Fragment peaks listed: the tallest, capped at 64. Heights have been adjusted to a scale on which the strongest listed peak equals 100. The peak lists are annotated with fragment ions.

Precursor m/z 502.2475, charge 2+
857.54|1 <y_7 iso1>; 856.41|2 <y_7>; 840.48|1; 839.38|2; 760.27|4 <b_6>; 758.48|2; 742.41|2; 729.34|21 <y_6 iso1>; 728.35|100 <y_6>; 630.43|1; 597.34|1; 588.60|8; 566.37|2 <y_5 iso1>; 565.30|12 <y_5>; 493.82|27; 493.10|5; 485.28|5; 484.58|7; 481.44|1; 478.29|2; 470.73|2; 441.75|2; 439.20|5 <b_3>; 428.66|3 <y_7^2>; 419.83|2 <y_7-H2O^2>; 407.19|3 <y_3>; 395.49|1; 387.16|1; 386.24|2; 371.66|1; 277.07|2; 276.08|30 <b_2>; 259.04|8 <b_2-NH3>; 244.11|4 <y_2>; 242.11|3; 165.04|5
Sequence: FQYSAYPK
Chance of being right: 0.99
Formula: C49H66N10O13
Monoisotopic mass: 1002.4811 Da
Mass error: -0.6 ppm
Bond coverage: 5 of 7
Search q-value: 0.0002
Order not shown by the fragments: S4-A5, P7-K8

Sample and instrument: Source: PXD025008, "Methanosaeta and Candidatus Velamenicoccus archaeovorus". Experimental condition: run type: fraction series; organism: Methanosaeta and Candidatus Velamenicoccus archaeovorus (enrichment culture); material: cells; medium: methanogenic medium with limonene as carbon source; extract: 10 000 S pellet (10kS cells); fraction: gel slice 04. The protein sample was treated with trypsin for digestion. Instrument: LTQ Orbitrap Velos (fragmentation by CID). Low-resolution MS/MS; allow 0.5 m/z on fragment masses.